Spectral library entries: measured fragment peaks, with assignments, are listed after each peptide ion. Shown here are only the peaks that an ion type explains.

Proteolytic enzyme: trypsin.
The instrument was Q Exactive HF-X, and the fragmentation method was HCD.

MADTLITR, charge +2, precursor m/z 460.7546
104.05 ... 100 (M immonium)
175.09 ... 76 (a2)
175.12 ... 26 (y1)
203.09 ... 33 (b2)
276.17 ... 14 (y2)
318.12 ... 12 (b3)
389.26 ... 24 (y3)
502.34 ... 25 (y4)
603.39 ... 50 (y5)
700.41 ... 10 (y6-H2O)
718.42 ... 97 (y6)
789.46 ... 74 (y7)
How sure: 99%

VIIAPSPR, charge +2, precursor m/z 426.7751
157.14 ... 5 (internal IA-CO)
175.12 ... 4 (y1)
185.13 ... 5 (internal IA)
185.17 ... 100 (a2)
213.16 ... 43 (b2)
228.64 ... 15 (y4^2)
255.15 ... 7 (y2-NH3)
272.17 ... 3 (y2)
326.25 ... 6 (b3)
439.24 ... 3 (y4-NH3)
456.26 ... 39 (y4)
527.30 ... 33 (y5)
640.39 ... 82 (y6)
How sure: 99%

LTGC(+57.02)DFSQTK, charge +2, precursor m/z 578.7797
101.07 ... 5 (Q immonium)
120.08 ... 15 (F immonium)
129.10 ... 23 (y1-H2O)
130.09 ... 7 (y1-NH3)
133.05 ... 9 (C(cam) immonium)
147.12 ... 16 (y1)
187.15 ... 67 (a2)
197.13 ... 9 (b2-H2O)
215.14 ... 42 (b2)
248.16 ... 13 (y2)
254.15 ... 10 (b3-H2O)
358.21 ... 4 (y3-H2O)
359.19 ... 5 (y3-NH3)
376.22 ... 6 (y3)
443.20 ... 11 (y7^2)
463.26 ... 23 (y4)
522.23 ... 10 (y9^2)
610.33 ... 23 (y5)
725.36 ... 53 (y6)
885.39 ... 16 (y7)
942.41 ... 100 (y8)
1043.46 ... 36 (y9)
How sure: 99%

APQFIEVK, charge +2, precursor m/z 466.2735
101.07 ... 29 (Q immonium)
120.08 ... 19 (F immonium)
129.10 ... 55 (y1-H2O)
130.09 ... 37 (y1-NH3)
141.10 ... 60 (a2)
147.12 ... 74 (y1)
169.10 ... 32 (b2)
228.17 ... 9 (y2-H2O)
246.18 ... 100 (y2)
357.22 ... 21 (y3-H2O)
372.20 ... 7 (internal FIE-H2O)
373.19 ... 17 (internal PQF)
375.23 ... 21 (y3)
390.21 ... 13 (internal FIE)
430.75 ... 14 (y7^2)
488.32 ... 28 (y4)
518.27 ... 7 (internal QFIE)
615.33 ... 11 (internal PQFIE)
635.39 ... 25 (y5)
763.45 ... 13 (y6)
How sure: 99%

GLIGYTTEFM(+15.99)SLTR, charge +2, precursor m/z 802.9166
120.08 ... 76 (F immonium)
136.08 ... 43 (Y immonium)
143.12 ... 37 (a2)
171.12 ... 39 (b2)
175.12 ... 100 (y1)
341.22 ... 31 (b4)
476.29 ... 45 (y4)
770.40 ... 37 (y6)
793.92 ... 21 (precursor-H2O^2)
794.42 ... 24 (precursor-H2O^2 13C)
899.43 ... 22 (y7)
936.49 ... 27 (y8-CH4SO)
1000.49 ... 45 (y8)
1037.54 ... 43 (y9-CH4SO)
1101.54 ... 73 (y9)
1257.63 ... 36 (y11-CH4SO)
1321.62 ... 56 (y11)
How sure: 99%